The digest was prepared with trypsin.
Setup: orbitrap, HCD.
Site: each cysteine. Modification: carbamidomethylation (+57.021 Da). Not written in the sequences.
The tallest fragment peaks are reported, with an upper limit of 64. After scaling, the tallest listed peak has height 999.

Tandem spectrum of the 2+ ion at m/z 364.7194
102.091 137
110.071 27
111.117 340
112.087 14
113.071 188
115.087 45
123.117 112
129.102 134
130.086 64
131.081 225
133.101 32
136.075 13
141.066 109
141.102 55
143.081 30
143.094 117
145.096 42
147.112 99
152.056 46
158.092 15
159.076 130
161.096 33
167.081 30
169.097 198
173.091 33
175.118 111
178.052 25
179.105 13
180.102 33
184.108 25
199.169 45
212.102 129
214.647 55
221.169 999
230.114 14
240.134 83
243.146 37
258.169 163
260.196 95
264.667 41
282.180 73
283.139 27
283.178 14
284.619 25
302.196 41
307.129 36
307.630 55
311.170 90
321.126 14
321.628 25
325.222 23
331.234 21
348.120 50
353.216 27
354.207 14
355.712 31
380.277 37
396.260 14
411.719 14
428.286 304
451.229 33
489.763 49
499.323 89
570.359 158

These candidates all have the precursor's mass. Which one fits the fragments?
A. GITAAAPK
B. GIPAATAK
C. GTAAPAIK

(C)
Matches among the b and y ions: 1 for A, 1 for B and 9 for C.

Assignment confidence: secure, 99%
Matched peaks: y1 147.112; y2 260.196; y3 331.234; y4 428.286; y4++ 214.647; y5 499.323; y6 570.359; b2 159.076; b3 230.114; y1-H2O 129.102; y1-NH3 130.086; b2-H2O 141.066; b3-H2O 212.102; b4-H2O 283.139; b6-H2O 451.229; a2 131.081; p-H2O++ 355.712; internal-AAP 240.134; internal-PAI 282.180; internal-AAPA 311.170; internal-APAI 353.216